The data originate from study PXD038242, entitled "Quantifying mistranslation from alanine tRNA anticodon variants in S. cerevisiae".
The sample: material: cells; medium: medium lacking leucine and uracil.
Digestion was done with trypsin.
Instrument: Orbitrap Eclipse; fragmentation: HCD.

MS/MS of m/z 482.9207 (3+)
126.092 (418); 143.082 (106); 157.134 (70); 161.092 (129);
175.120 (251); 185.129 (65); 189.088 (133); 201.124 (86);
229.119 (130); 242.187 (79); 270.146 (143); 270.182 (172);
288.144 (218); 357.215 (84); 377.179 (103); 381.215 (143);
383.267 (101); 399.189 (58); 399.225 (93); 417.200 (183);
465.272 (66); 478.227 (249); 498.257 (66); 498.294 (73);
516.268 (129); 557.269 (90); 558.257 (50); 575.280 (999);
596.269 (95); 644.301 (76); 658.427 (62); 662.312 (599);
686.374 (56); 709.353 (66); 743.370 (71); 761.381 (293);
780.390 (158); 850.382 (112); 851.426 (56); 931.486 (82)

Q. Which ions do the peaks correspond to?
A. 175.120 y(1) | 377.179 y(3) | 478.227 y(4) | 575.280 y(5) | 288.144 y(5)^2 | 662.312 y(6) | 761.381 y(7) | 931.486 y(8) | 189.088 b(2) | 417.200 b(4) | 516.268 b(5) | 686.374 b(6) | 557.269 y(5)-H2O | 558.257 y(5)-NH3 | 644.301 y(6)-H2O | 743.370 y(7)-H2O | 270.146 b(3)-H2O | 399.189 b(4)-H2O | 498.257 b(5)-H2O | 161.092 a(2) | 201.124 int. TV | 229.119 int. VE | 242.187 int. VK(ac)-CO | 270.182 int. VK(ac) | 357.215 int. K(ac)VS | 381.215 int. EVK(ac)-H2O | 399.225 int. EVK(ac) | 498.294 int. VEVK(ac) | 126.092 imm. K(ac)-NH3

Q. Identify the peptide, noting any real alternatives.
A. STVEVK(ac)VSPTSDR (99%)

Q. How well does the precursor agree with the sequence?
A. A theoretical m/z of 482.9193 puts the error at +2.8 ppm.